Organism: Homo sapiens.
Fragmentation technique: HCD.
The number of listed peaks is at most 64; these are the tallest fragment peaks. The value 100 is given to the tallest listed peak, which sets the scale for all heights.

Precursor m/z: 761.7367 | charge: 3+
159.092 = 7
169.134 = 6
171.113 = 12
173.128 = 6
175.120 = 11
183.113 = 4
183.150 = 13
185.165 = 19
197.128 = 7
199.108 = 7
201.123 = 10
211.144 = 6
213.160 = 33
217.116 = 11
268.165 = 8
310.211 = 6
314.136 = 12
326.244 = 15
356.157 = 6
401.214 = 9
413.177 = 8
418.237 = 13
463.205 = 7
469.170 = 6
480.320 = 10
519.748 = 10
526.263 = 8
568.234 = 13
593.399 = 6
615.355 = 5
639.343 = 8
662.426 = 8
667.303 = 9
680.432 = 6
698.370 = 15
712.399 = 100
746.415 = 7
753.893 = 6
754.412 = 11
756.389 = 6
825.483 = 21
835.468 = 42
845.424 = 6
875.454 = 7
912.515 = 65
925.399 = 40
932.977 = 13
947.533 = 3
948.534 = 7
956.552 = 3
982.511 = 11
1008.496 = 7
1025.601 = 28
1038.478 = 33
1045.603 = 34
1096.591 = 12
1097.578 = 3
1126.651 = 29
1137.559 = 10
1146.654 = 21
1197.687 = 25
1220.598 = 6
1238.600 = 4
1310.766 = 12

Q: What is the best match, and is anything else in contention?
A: {"TDDHVVSGNLVTPLPVILGHEA": "99%"}

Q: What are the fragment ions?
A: y8 = 835.468; b9 = 925.399; y10 = 1045.603; b10 = 1038.478; y11 = 1146.654; VIL internal = 326.244; y8(2+) = 418.237; b5 = 568.234; PVILG internal = 480.320; b11 = 1137.559; b10(2+) = 519.748; b6 = 667.303; y6 = 639.343; y4 = 413.177; y5 = 526.263; b9(2+) = 463.205; b4 = 469.170; LPV internal = 310.211; y3 = 356.157; b12-H2O = 1220.598; b12 = 1238.600; b21(2+) = 1097.578